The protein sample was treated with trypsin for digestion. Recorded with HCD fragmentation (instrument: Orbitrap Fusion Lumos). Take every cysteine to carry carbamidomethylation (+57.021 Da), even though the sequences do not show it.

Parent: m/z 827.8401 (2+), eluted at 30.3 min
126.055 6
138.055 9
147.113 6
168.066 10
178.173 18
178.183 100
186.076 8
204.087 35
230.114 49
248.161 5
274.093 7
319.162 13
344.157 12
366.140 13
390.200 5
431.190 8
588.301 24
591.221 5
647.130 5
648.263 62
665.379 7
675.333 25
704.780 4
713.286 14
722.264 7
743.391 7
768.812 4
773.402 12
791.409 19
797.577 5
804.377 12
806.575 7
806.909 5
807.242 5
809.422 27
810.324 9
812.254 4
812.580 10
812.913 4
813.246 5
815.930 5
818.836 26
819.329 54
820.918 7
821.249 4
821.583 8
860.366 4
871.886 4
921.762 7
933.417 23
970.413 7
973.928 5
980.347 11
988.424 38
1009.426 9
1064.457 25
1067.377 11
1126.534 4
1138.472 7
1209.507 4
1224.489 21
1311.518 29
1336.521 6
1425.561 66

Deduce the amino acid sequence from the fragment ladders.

Converting the precursor at m/z 827.8401 (2+) to neutral mass gives 1653.666 Da.

We read the y series from the C-terminus, starting from water plus a proton (19.018):
y1 147.113: +128.095 = K
y3 319.162: +172.049 = possibly D + G (order not shown)
y4 390.200: +71.038 = A
y6 588.301: +198.101 = possibly P + T (order not shown)
y7 675.333: +87.032 = S
y8 804.377: +129.044 = E
y9 933.417: +129.040 = E
y10 1064.457: +131.040 = M
y11 1224.489: +160.032 = C(+57.02)
y12 1311.518: +87.029 = S
y13 1425.561: +114.043 = N
Intact peptide (MH+) less the final y ion: 229.11 = possibly Q + T (order not shown)

b series from the N-terminal end, starting value H+ (1.007):
b2 230.114: +229.107 = possibly Q + T (order not shown)
b3 344.157: +114.043 = N
b4 431.190: +87.033 = S
b5 591.221: +160.031 = C(+57.02)
b6 722.264: +131.043 = M
b8 980.347: +258.083 = a mass that would fit E + E
b9 1067.377: +87.030 = S
b 1336.521: +269.144 = a gap of unknown composition
Mass difference, last b ion to MH+ minus H2O: 300.14 = possibly H + Y, or N + W (order not shown)

So far the sequence reads <229.107>NSCMEES<198.101>A<172.049>K, with masses in place of the unread parts.

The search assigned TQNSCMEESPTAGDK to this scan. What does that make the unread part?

229.107 Da is TQ, whose residues add up to 229.106.
198.101 Da is PT, whose residues add up to 198.100.
172.049 Da is GD, whose residues add up to 172.048.
The whole peptide comes to 1653.661 Da, against 1653.666 measured.

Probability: 99%
Peaks accounted for: 147.113 is y(1) | 319.162 is y(3) | 390.200 is y(4) | 588.301 is y(6) | 675.333 is y(7) | 804.377 is y(8) | 933.417 is y(9) | 1064.457 is y(10) | 1224.489 is y(11) | 1311.518 is y(12) | 1425.561 is y(13) | 713.286 is y(13) 2+ | 230.114 is b(2) | 344.157 is b(3) | 431.190 is b(4) | 591.221 is b(5) | 722.264 is b(6) | 980.347 is b(8) | 1067.377 is b(9) | 1336.521 is b(12) | 704.780 is y(13)-NH3 2+ | 768.812 is y(14)-NH3 2+ | 818.836 is precursor-H2O 2+ | 819.329 is precursor-NH3 2+